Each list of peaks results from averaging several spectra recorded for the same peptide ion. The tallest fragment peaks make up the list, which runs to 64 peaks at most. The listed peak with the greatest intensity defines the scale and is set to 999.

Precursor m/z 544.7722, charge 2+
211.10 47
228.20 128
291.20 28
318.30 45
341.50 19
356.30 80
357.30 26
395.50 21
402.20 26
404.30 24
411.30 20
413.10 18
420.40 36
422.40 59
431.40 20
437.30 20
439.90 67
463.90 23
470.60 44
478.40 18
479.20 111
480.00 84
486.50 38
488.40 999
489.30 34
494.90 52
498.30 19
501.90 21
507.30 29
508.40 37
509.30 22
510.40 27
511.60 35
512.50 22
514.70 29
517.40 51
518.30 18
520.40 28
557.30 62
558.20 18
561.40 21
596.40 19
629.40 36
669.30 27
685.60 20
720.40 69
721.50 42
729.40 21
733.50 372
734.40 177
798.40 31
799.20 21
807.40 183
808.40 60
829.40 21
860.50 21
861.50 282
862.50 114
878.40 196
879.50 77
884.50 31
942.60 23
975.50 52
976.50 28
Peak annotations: b2 = 211.10, y3 = 291.20, y4-H2O = 402.20, y9-H2O++ = 479.20, y9++ = 488.40, y5 = 557.30, y5 13C = 558.20, b6 = 669.30, y6 = 720.40, y6 13C = 721.50, b7 = 798.40, y7 = 807.40, y7 13C = 808.40, y8-H2O = 860.50, y8-NH3 = 861.50, y8-NH3 13C = 862.50, y8 = 878.40, y8 13C = 879.50, b9 = 942.60, y9 = 975.50, y9 13C = 976.50
Leading candidate: LPASYHEGSK, firm
Modifications: none
Elemental formula: C48H73N13O16
Calculated monoisotopic mass: 1087.5298 Da
Bonds covered: 8 of 9
From protein: Bifunctional aldehyde-alcohol dehydrogenase AdhE (adhE, P0A9Q7)
Residues the ladder does not order: G8-S9

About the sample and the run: This one is from Escherichia coli. How were the ions fragmented? By CID. MS2 resolution: low (0.5 m/z tolerance).